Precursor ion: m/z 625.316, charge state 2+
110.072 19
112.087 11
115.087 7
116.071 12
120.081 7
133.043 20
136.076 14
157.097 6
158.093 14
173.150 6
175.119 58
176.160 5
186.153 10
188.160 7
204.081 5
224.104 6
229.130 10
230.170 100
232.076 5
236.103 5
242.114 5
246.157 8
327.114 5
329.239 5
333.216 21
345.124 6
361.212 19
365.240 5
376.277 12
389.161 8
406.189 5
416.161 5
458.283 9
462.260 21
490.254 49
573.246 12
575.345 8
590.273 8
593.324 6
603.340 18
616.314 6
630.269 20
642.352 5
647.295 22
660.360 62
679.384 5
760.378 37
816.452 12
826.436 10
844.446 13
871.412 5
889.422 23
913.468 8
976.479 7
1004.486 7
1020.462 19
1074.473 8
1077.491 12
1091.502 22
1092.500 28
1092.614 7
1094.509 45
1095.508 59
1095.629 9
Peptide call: [+229.1629]-MELGPSC[+57.0215]AR
Assignment confidence: 0.99
Also possible: none
Modified residues: a TMT 6/10/11-plex tag on the N-terminus and carbamidomethylation on C7
Calculated monoisotopic mass: 1248.6158 Da
Explained intensity: 63%
Cleavages seen: 7 of 8
Source protein: Endonuclease G inhibitor, isoform A (EndoGI, Q9V3V9)
Measured neutral mass: 1248.617 Da
Fragment matches:
110.072 19 unassigned
112.087 11 R-NH3 immonium
115.087 7 unassigned
116.071 12 unassigned
120.081 7 unassigned
133.043 20 C(cam) immonium
136.076 14 unassigned
157.097 6 unassigned
158.093 14 y1-NH3
173.150 6 unassigned
175.119 58 y1
176.160 5 unassigned
186.153 10 unassigned
188.160 7 unassigned
204.081 5 internal-C[+57.0215]A-CO
224.104 6 internal-GPS-H2O
229.130 10 y2-NH3
230.170 100 tag ion
232.076 5 internal-C[+57.0215]A
236.103 5 unassigned
242.114 5 internal-GPS
246.157 8 y2
327.114 5 internal-PSC[+57.0215]-H2O
329.239 5 unassigned
333.216 21 a1
345.124 6 internal-PSC[+57.0215]
361.212 19 b1
365.240 5 unassigned
376.277 12 unassigned
389.161 8 y3-NH3
406.189 5 y3
416.161 5 internal-PSC[+57.0215]A
458.283 9 unassigned
462.260 21 a2
490.254 49 b2
573.246 12 y5-NH3
575.345 8 a3
590.273 8 y5
593.324 6 unassigned
603.340 18 b3
616.314 6 parent-H2O++
630.269 20 y6-NH3
642.352 5 b4-H2O
647.295 22 y6
660.360 62 b4
679.384 5 unassigned
760.378 37 y7
816.452 12 a6
826.436 10 b6-H2O
844.446 13 b6
871.412 5 y8-H2O
889.422 23 y8
913.468 8 unassigned
976.479 7 unassigned
1004.486 7 unassigned
1020.462 19 unassigned
1074.473 8 unassigned
1077.491 12 unassigned
1091.502 22 unassigned
1092.500 28 unassigned
1092.614 7 unassigned
1094.509 45 unassigned
1095.508 59 unassigned
1095.629 9 unassigned

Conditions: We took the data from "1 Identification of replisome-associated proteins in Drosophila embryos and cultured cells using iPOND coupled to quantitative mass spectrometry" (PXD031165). Species of origin: Drosophila melanogaster. The peptides come from proteins digested with trypsin. Fragmentation was done with HCD.